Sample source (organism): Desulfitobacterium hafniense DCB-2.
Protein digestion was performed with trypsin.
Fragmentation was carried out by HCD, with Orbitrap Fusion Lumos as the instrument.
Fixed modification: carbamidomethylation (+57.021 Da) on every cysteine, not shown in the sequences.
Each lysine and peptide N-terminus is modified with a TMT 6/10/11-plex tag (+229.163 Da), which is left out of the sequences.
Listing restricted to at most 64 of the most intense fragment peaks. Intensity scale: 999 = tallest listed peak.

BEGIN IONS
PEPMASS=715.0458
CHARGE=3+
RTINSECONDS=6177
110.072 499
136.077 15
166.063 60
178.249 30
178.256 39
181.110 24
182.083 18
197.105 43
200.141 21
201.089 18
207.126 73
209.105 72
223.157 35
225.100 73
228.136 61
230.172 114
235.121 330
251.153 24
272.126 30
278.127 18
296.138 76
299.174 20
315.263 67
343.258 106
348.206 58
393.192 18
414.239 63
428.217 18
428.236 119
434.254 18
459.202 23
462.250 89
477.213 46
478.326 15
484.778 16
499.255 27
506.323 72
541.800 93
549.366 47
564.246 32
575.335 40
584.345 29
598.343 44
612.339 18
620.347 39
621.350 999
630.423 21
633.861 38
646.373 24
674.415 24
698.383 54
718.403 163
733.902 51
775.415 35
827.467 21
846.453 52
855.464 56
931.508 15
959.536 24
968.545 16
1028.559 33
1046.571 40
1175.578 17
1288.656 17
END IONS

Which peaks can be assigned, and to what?
182.083 is y1 +Y | 477.213 is y4 +HAS | 564.246 is y5 +S | 1175.578 is y11 | 1288.656 is y12 +I | 343.258 is b1 +I | 506.323 is b2 +Y | 621.350 is b3 +D | 718.403 is b4 +P | 855.464 is b5 +H | 428.236 is b5²⁺ | 968.545 is b6 +I | 484.778 is b6²⁺ | 541.800 is b7²⁺ +N | 598.343 is b8²⁺ +I | 633.861 is b9²⁺ +A | 698.383 is b10²⁺ +E | 733.902 is b11²⁺ +A | 459.202 is y4-H2O | 315.263 is a1 | 478.326 is a2 | 827.467 is a5 | 181.110 is internal HA-CO | 197.105 is internal SH-CO | 200.141 is internal IN-CO | 201.089 is internal AE | 207.126 is internal PH-CO | 209.105 is internal HA | 223.157 is internal HI-CO | 225.100 is internal SH | 228.136 is internal IN | 235.121 is internal PH | 251.153 is internal HI | 272.126 is internal AEA | 278.127 is internal SHA-H2O | 296.138 is internal SHA | 299.174 is internal NIA | 348.206 is internal PHI | 428.217 is internal NIAE | 462.250 is internal PHIN | 575.335 is internal PHINI | 646.373 is internal PHINIA | 110.072 is immonium H | 136.077 is immonium Y | 230.172 is whole tag

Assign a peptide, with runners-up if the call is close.
IYDPHINIAEAISHASY
ID confidence: 99%

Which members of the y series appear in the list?
y1, y4, y5, y11 and y12.

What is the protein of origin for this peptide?
Pyruvate kinase (Dhaf_2755, B8FWG8), residues 342 to 358.